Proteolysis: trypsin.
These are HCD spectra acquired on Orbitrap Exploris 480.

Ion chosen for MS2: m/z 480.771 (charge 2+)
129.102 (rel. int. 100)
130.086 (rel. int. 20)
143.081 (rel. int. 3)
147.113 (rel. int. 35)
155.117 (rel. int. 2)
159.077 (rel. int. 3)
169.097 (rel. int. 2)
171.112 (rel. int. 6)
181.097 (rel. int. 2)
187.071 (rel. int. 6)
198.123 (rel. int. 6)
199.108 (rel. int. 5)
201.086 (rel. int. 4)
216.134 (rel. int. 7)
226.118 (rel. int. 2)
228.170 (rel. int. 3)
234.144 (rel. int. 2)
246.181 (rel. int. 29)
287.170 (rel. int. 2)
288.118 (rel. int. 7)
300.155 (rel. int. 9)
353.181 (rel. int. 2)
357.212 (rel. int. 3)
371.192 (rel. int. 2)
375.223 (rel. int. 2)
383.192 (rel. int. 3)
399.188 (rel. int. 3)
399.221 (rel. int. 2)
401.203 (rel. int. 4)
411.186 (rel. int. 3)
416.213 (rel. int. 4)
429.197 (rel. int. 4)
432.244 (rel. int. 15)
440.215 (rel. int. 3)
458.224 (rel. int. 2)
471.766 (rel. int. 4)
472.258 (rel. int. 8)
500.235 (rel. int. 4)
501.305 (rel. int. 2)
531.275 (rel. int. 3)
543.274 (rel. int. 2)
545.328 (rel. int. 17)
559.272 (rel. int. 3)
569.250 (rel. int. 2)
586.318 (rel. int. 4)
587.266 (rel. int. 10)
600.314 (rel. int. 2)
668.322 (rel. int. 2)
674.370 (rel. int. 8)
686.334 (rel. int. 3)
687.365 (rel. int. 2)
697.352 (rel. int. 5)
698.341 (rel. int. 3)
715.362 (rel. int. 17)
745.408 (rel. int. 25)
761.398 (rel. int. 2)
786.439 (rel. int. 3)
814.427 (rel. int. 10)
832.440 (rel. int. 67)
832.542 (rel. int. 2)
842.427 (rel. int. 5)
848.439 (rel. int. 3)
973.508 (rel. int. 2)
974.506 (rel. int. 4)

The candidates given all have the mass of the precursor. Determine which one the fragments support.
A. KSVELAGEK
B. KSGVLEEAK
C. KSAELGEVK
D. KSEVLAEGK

The answer is C.

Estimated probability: 99%
Peak identities:
147.113  y1
246.181  y2
375.223  y3
432.244  y4
545.328  y5
674.370  y6
745.408  y7
832.440  y8
216.134  b2
287.170  b3
416.213  b4
586.318  b6
715.362  b7
814.427  b8
129.102  y1-18
130.086  y1-17
228.170  y2-18
357.212  y3-18
198.123  b2-18
199.108  b2-17
399.188  b4-17
697.352  b7-18
687.365  a7
786.439  a8
471.766  prec-18^2+
472.258  prec-17^2+
159.077  int. SA
171.112  int. LG
187.071  int. GE
201.086  int. AE
288.118  int. SAE
300.155  int. ELG
371.192  int. AELG
399.221  int. LGEV
401.203  int. SAEL
429.197  int. ELGE